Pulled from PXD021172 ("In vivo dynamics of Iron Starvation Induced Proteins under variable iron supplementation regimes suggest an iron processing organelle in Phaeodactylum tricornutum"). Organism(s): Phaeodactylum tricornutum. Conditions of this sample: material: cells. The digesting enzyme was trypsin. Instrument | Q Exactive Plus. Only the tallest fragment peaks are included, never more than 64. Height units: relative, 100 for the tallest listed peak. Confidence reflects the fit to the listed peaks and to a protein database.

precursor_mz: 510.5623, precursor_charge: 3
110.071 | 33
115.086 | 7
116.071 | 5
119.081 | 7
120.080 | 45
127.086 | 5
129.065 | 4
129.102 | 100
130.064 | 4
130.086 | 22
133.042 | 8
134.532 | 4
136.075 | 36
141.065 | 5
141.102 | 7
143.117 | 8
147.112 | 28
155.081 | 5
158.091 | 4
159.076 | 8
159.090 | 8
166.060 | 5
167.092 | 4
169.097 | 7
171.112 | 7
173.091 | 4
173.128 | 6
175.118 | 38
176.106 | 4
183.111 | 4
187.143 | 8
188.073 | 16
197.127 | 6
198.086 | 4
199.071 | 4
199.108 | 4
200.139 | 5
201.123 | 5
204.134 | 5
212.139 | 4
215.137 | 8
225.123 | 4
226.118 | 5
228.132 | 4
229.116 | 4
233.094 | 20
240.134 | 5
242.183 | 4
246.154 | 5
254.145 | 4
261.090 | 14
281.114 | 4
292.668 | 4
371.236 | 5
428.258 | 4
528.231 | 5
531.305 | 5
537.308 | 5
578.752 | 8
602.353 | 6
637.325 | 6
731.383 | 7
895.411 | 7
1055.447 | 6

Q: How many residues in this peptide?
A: 12 amino acid residues.

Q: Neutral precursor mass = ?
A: Result 1528.665 Da; calc: (m/z − 1.00728) × 3.

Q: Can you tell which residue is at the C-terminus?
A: It is arginine (R).

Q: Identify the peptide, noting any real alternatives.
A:
- MEITC[+57.0215]DNEYKAR (99%)

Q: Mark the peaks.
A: 175.118 (y(1)), 136.075 (immonium Y), 233.094 (a(2)), 261.090 (b(2)), 133.042 (immonium C(cam)), 578.752 (y(9)++), 895.411 (y(7)), 1055.447 (y(8)), 246.154 (y(2)), 537.308 (y(4)), 528.231 (y(8)++), 158.091 (y(1)-NH3)

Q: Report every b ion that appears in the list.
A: b2.

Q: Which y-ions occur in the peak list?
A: y1, y2, y4, y7, y8 and y9.

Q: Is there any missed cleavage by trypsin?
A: 1 found, after K10.

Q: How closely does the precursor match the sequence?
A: The m/z calculates to 510.5623, so the error is 0.0 ppm.